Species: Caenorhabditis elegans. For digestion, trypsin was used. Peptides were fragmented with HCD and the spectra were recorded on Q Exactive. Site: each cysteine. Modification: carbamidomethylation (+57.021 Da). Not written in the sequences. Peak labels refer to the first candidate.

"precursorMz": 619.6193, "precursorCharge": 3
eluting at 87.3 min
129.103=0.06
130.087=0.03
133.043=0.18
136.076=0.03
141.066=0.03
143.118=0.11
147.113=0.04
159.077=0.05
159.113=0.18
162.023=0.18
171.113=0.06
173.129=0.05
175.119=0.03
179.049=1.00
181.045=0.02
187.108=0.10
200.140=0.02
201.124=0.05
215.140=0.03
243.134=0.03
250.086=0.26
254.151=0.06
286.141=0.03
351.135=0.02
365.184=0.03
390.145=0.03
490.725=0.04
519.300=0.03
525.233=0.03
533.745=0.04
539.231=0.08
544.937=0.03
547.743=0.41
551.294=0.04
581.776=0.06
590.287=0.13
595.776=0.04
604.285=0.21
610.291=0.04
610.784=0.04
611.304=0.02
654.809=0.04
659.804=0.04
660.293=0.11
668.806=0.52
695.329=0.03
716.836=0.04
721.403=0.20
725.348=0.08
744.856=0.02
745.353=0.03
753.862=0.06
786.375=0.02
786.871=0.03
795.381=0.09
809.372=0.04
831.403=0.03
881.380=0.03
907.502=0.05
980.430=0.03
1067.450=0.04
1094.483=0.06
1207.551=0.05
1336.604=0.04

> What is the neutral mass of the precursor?
1855.836 Da. Working: subtract the proton mass 1.00728 from the m/z, then multiply by 3.

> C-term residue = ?
The residue is cysteine (C).

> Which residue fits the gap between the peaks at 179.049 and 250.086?
Here the gap is 71.037, a match for alanine (A) with its residue mass of 71.037.

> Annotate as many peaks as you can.
* 179.05 = y1 +C
* 250.09 = y2 +A
* 351.14 = y3 +T
* 159.08 = b2 +TG
* 695.33 = b6
* 809.37 = b7 +N
* 980.43 = b9 +GN
* 490.73 = b9++
* 1094.48 = b10 +N
* 547.74 = b10++
* 1207.55 = b11 +I
* 604.29 = b11++
* 1336.60 = b12 +E
* 668.81 = b12++
* 725.35 = b13++ +L
* 753.86 = b14++ +G
* 390.15 = y4-H2O
* 745.35 = y7-H2O
* 141.07 = b2-H2O
* 539.23 = b10-NH3++
* 595.78 = b11-NH3++
* 659.80 = b12-H2O++
* 660.29 = b12-NH3++
* 716.84 = b13-NH3++
* 744.86 = b14-H2O++
* 795.38 = b15-H2O++
* 143.12 = internal-LG-CO
* 171.11 = internal-LG
* 215.14 = internal-IE-CO
* 243.13 = internal-IE
* 133.04 = immonium C(cam)
* 136.08 = immonium Y

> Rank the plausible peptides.
TGVHHYNGNNIELGTAC
Certainty: 99%

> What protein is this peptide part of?
Large ribosomal subunit protein eL30 (rpl-30, Q9XWS4), residues 71 to 87.

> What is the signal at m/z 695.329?
The peak at m/z 695.329 is the ion b6, which here means the first 6 residues (TGVHHY), charge 1+.